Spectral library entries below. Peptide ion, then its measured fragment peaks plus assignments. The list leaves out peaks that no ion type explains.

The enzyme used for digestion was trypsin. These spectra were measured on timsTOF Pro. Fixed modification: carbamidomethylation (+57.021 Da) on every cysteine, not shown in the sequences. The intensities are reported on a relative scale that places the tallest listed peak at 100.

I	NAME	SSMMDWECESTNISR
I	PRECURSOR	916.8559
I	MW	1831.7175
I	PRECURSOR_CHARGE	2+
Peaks
262.154   21 "y2"
288.097   46 "b3-H2O"
306.104   25 "b3"
489.272   31 "y4"
534.176   25 "b5-H2O"
552.176   100 "b5"
590.315   32 "y5"
677.349   55 "y6"
710.261   23 "a6"
738.253   25 "b6"
764.305   28 "y12++"
764.804   48 "y12++ isotope"
849.296   23 "b7-H2O"
867.310   21 "b7"
907.852   24 "precursor-H2O++"
966.434   28 "y8"
1095.475   31 "y9"
1156.371   40 "b9"
1396.568   50 "y11"
Probability: 0.99

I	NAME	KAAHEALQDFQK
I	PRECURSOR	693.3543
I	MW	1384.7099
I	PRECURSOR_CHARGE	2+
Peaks
276.135   22 "int(FQ)"
409.177   26 "int(AAHE)"
422.230   24 "y3"
537.275   50 "b5"
558.273   19 "y9++"
585.281   19 "y10-NH3++"
620.306   52 "b11++"
620.802   100 "y11-NH3++"
665.316   19 "y5"
684.841   19 "precursor-NH3++"
832.405   34 "y7-NH3"
849.439   58 "y7"
964.474   90 "b9"
1111.562   37 "b10"
Probability: 0.99

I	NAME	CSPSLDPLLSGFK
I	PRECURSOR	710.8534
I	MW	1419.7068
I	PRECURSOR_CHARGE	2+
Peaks
248.066   6 "b2"
294.184   6 "y2"
327.104   7 "b3-H2O"
413.196   30 "int(PSLD)"
414.138   5 "b4-H2O"
432.148   4 "b4"
438.238   4 "y4"
527.220   4 "b5-H2O"
551.315   7 "y5"
578.827   4 "y11-NH3++"
587.324   100 "y11++"
630.842   9 "y12++"
642.255   5 "b6-H2O"
660.252   9 "b6"
761.448   93 "y7"
876.469   40 "y8"
989.553   16 "y9"
990.564   19 "y9 isotope"
1076.617   6 "y10"
1173.639   65 "y11"
1260.678   6 "y12"
Probability: 0.99